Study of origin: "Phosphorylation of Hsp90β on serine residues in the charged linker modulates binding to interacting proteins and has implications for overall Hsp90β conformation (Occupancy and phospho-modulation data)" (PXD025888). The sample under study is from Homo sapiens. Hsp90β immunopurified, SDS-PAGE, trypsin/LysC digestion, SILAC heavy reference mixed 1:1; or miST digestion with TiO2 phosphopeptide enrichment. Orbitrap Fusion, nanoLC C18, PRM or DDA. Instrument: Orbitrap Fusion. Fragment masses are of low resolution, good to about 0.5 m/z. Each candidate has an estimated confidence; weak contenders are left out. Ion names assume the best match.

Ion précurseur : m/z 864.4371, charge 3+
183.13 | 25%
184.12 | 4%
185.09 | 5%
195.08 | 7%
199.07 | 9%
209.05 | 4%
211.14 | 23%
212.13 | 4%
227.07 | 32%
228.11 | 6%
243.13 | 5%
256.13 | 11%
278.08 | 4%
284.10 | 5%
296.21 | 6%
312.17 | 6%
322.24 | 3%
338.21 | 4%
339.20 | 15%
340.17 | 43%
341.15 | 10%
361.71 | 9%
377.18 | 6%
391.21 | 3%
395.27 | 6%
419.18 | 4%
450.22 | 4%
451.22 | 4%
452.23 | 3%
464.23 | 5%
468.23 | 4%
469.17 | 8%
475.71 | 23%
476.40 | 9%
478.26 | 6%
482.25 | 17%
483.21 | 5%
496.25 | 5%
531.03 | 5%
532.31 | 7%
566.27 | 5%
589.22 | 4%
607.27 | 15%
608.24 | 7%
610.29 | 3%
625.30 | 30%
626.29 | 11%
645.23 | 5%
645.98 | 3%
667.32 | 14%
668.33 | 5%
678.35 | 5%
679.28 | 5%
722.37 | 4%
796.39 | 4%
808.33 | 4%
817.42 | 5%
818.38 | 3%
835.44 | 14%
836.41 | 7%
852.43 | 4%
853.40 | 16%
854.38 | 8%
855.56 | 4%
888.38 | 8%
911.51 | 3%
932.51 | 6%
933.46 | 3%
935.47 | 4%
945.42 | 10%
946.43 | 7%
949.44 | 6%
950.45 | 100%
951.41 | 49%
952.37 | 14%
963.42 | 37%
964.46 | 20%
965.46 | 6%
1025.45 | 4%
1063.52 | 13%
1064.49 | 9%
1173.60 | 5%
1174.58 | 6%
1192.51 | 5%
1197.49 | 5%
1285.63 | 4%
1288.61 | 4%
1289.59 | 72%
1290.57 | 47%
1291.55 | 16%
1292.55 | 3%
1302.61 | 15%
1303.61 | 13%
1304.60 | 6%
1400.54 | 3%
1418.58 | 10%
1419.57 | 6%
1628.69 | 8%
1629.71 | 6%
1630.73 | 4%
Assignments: 185.09 (y1); 195.08 (b2); 256.13 (y2); 278.08 (b3-H2O); 296.21 (b3); 361.71 (b7++); 377.18 (b4-H2O); 395.27 (b4); 464.23 (y4-H2O); 468.23 (a5); 475.71 (y9++); 478.26 (b5-H2O); 482.25 (y4); 483.21 (y4 M+1); 496.25 (b5); 532.31 (y10++); 607.27 (b6-H2O); 608.24 (b6-H2O M+1); 610.29 (y5); 625.30 (b6); 626.29 (b6 M+1); 645.23 (y12++); 667.32 (y6); 668.33 (y6 M+1); 722.37 (b7); 796.39 (y7); 817.42 (b8-H2O); 818.38 (b8-H2O M+1); 835.44 (b8); 853.40 (y8); 854.38 (y8 M+1); 932.51 (y9-H2O); 945.42 (b9-H2O); 950.45 (y9); 951.41 (y9 M+1); 963.42 (b9); 964.46 (b9 M+1); 1063.52 (y10); 1064.49 (y10 M+1); 1173.60 (b11); 1174.58 (y11-H2O); 1192.51 (y11); 1285.63 (b12-NH3); 1289.59 (y12); 1290.57 (y12 M+1); 1302.61 (b12); 1303.61 (b12 M+1); 1418.58 (y13); 1419.57 (y13 M+1); 1628.69 (y15); 1629.71 (y15 M+1)
ID: GHTVTEPIQPLEPELPGEGQPEAR(+10.01) (firm, 99%)
Modified residues: a heavy SILAC label on R24 | Elemental formula: C106[13C]6H177N27[15N]4O39 | Precursor error: -0.3 ppm | Intensity explained: 65% | Protein match: DNA-directed RNA polymerase I subunit RPA34 (POLR1G, O15446) | Residues: 431-454 | Observed mass: 2590.289 Da | Order taken from the database: G1-H2, P10-L11, P21-E22